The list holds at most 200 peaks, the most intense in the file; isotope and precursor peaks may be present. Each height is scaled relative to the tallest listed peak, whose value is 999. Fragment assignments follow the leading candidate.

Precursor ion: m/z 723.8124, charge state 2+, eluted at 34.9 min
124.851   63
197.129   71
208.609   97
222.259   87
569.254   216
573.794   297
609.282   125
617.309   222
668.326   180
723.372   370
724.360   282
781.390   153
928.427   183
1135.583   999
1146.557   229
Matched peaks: 569.254 y4 | 668.326 y5 +V | 781.390 y6 +L | 928.427 y7 +M[Oxidation]
Rank 1: ASAC[Carbamidomethyl]EM[Oxidation]LVC[Carbamidomethyl]YAR, 90%
Chemical formula: C58H95N17O20S3; Monoisotopic mass: 1445.6101 Da; Precursor mass error: +0.1 ppm; Bond coverage: 4 of 11; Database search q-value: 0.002; From protein: FI07923p (Karybeta3, Q9VN44); Location: 680-691; Organism: Drosophila melanogaster

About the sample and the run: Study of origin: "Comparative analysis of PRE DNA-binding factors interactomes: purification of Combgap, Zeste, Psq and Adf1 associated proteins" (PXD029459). The sample derives from Drosophila melanogaster. Conditions of this sample: strain: S2 cells; material: nuclear extract; extract: immunoprecipitation eluate. Digestion was done with trypsin. The instrument in this experiment was Orbitrap Fusion Lumos.